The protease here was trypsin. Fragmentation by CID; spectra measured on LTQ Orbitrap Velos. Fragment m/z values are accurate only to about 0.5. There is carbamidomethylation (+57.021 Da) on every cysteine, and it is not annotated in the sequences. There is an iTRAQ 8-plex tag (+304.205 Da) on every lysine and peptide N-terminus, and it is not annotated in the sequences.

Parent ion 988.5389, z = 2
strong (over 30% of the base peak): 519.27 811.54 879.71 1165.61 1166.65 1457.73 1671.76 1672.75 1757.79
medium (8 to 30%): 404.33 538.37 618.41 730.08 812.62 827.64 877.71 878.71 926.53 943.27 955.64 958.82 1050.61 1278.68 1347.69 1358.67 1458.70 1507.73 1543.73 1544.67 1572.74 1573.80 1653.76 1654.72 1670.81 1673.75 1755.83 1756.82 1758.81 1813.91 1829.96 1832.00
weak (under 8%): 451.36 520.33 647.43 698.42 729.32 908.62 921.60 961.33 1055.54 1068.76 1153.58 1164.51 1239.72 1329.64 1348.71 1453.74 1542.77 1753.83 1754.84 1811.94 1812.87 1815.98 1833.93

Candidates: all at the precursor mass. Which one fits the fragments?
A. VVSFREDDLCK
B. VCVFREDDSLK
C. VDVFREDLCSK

C, peptide VDVFREDLCSK.

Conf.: 0.99
Interpreted peaks: 404.33 b(1), 451.36 y(1), 519.27 b(2), 538.37 y(2), 618.41 b(3), 698.42 y(3), 729.32 y(9)++, 811.54 y(4), 812.62 y(4) isotope, 908.62 y(5)-H2O, 921.60 b(5), 926.53 y(5), 1050.61 b(6), 1055.54 y(6), 1165.61 b(7), 1166.65 b(7) isotope, 1278.68 b(8), 1358.67 y(8), 1457.73 y(9), 1458.70 y(9) isotope, 1507.73 b(10)-H2O, 1572.74 y(10), 1573.80 y(10) isotope